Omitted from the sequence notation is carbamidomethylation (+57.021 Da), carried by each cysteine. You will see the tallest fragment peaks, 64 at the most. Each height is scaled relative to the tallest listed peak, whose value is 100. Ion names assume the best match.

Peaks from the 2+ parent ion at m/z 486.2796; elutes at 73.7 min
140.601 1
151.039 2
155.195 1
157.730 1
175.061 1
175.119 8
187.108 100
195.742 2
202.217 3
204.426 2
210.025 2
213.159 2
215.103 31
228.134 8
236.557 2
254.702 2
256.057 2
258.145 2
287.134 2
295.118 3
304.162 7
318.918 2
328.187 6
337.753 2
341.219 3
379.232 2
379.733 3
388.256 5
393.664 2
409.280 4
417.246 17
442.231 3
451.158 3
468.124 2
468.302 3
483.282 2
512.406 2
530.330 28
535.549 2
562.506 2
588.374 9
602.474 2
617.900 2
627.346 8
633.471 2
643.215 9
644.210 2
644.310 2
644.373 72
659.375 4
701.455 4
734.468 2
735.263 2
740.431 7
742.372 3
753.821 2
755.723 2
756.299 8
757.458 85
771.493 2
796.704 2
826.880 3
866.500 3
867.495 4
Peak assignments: y1 175.12, a2 187.11, int VL 213.16, b2 215.10, int LN 228.13, y2-17 287.13, y2 304.16, b3 328.19, int LNL 341.22, y6(2+) 379.23, y3 417.25, b4 442.23, y4 530.33, y5-17 627.35, y5 644.37, y6-17 740.43, y6 757.46
Assignment: DVLNLIER
Estimated confidence: 0.99
Elemental formula: C42H74N12O14 | Precursor error: -0.1 ppm | Explained intensity: 75% | Backbone bonds with an ion: 6 of 7 | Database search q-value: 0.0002 | Protein match: ABC transporter, ATP-binding protein (cbdbA1715, A0A916NZX0) | Location: 172-179 | Measured neutral mass: 970.545 Da

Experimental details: Material from Dehalococcoides mccartyi CBDB1 was analysed. Experimental condition: strain: CBDB1; material: cells; medium: carbonate-buffered synthetic medium with acetate, hydrogen and 1,2,3-trichlorobenzene. Protein digestion was performed with trypsin.